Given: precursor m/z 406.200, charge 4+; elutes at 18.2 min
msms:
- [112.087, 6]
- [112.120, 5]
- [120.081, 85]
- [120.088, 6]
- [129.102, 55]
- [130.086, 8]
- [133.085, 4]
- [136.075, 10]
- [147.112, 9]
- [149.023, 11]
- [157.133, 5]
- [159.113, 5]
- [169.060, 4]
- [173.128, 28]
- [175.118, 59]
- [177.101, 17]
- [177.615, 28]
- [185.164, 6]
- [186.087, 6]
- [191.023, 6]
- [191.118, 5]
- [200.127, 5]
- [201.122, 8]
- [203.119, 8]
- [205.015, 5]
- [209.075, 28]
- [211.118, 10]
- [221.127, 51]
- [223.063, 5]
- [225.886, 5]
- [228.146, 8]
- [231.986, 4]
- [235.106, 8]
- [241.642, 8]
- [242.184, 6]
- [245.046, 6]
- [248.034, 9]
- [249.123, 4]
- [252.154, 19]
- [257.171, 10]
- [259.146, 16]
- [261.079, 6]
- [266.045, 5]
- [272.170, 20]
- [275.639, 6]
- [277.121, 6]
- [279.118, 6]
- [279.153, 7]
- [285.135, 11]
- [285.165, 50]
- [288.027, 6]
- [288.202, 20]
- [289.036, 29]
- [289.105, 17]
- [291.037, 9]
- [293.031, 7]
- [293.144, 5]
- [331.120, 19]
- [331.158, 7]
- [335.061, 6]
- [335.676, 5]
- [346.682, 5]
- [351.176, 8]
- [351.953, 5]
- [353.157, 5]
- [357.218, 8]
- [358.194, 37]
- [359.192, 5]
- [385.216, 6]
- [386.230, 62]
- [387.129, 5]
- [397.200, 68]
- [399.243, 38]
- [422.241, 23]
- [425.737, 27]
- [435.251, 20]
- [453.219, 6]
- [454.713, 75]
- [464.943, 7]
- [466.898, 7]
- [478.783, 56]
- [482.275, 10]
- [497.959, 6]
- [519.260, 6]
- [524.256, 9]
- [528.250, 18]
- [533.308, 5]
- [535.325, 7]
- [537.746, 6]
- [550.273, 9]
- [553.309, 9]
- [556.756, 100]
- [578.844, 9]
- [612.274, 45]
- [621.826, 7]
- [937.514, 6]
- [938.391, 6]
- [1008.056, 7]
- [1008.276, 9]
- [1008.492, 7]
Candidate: ARGPQGFDFERADR
Confidence: 0.99
Alternatives: none close
Modified residues: none
Elemental formula: C69H104N24O22
Calculated mass: 1620.7757 Da
Source protein: Beta-xylanase (xynA1, A0A0H3CAY5)
Position in protein: 94-107
Precursor neutral mass: 1620.771 Da
Stretches of unproven order: A1-R2, P4-Q5, F9-E10, R11-D13
Annotated peaks:
| m/z | ion |
|---|---|
| 112.087 | R-NH3 immonium |
| 120.081 | F immonium |
| 175.118 | y1 |
| 211.118 | b2-NH3 |
| 228.146 | b2 |
| 257.171 | a3 |
| 259.146 | y4++ |
| 275.639 | b6-NH3++ |
| 285.165 | b3 |
| 397.200 | y6++ |
| 454.713 | y7++ |
| 528.250 | y8++ |
| 550.273 | b6-NH3 |
| 556.756 | y9++ |
| 612.274 | y10-NH3++ |

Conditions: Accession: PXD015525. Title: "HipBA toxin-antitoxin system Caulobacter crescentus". The sample was taken from Caulobacter vibrioides NA1000. Cells lysed by pressure disruption, TCA/acetone protein precipitation, Lys-C/trypsin digestion, SCX fractionation, Fe-IMAC phosphopeptide enrichment; nano-LC C18 reversed phase, Q Exactive data-dependent MS/MS, positive mode. Recorded for this sample: strain: NA1000; material: cells; genotype: wild type; time: exponential phase; medium: PYE; extract: SCX fraction, IMAC phosphopeptide enrichment. The protease used was trypsin. Instrument and fragmentation method: Q Exactive, HCD.